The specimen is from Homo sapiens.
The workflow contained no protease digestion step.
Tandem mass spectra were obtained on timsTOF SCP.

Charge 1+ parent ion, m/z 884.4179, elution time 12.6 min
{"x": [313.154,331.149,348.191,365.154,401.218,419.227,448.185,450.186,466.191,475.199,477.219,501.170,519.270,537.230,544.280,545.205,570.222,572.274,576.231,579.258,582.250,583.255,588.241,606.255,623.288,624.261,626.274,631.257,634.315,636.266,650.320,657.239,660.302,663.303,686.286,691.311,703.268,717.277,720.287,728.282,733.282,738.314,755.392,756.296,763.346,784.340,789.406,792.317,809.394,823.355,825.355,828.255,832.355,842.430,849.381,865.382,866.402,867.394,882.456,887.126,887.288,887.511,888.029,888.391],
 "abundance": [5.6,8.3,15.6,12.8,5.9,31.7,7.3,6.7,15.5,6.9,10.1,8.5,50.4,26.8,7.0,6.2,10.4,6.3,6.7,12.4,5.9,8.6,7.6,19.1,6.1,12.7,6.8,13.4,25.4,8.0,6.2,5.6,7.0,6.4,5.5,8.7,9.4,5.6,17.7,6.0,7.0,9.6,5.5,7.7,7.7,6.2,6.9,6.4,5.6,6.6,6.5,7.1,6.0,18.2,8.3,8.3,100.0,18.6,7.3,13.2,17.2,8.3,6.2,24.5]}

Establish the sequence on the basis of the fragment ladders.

The precursor m/z of 884.4179 at charge 1+ translates to a neutral mass of 883.411 Da.

y series, C-terminal residue first, counted from water plus a proton (19.018):
y? 348.191: +329.173 = an unread stretch
y? 419.227: +71.036 = A
y? 634.315: +215.088 = possibly N + T, or Q + S
Whole peptide (MH+) minus the last y ion: 250.10 = possibly S + Y

b series (read from the N-terminus; start 1.007, a proton):
b? 365.154: +364.147 = an unread stretch
b? 466.191: +101.037 = T
b? 537.230: +71.039 = A
b? 624.261: +87.031 = S
b? 738.314: +114.053 = N
The last b ion falls 128.09 short of MH+ minus water, which corresponds to K

The complement of y 634.315 lies 114.04 from b 365.154: N

Reading, N- to C-terminus: [250.10]NTASNK (unresolved stretches are given as masses).

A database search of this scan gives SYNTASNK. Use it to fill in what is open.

250.10: SY, 250.095 by calculation
The whole peptide comes to 883.404 Da, against 883.411 measured.

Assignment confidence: 99%
Peaks accounted for: y(3) = 348.191, b(3) = 365.154, y(4)-18 = 401.218, y(4) = 419.227, b(4)-18 = 448.185, b(4) = 466.191, b(5) = 537.230, b(6)-18 = 606.255, b(6) = 624.261, y(6) = 634.315, b(7)-18 = 720.287, b(7) = 738.314, p-18 = 866.402, p-17 = 867.394